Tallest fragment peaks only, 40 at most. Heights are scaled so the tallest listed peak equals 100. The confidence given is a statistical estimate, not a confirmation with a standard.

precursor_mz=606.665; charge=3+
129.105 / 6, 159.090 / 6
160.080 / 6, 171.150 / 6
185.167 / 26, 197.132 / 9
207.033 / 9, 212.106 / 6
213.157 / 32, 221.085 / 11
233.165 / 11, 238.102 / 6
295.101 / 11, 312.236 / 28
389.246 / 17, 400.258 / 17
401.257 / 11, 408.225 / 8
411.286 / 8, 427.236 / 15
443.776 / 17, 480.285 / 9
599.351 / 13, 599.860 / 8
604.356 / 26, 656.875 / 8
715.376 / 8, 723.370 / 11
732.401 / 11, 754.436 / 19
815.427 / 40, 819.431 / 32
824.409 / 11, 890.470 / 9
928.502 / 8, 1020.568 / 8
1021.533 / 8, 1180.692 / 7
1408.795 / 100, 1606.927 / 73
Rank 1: LFQPSIELASQGFPVGK
Estimated confidence: 0.90
Mods: none
Intensity explained: 24%
Bonds covered: 7 of 16
Residues the ladder does not order: L1-Q3, P4-E7, G12-F13, P14-K17
Identified fragments:
400.258 → y4+
604.356 → y6+
732.401 → y7+
819.431 → y8+
890.470 → y9+
715.376 → y14++
815.427 → b7+
928.502 → b8+
233.165 → a2+

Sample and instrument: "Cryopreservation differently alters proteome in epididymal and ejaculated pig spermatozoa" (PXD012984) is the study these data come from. The sample material stems from Sus scrofa domesticus. Sample conditions: material: spermatozoa. The digesting enzyme was trypsin. The data come from TripleTOF 5600.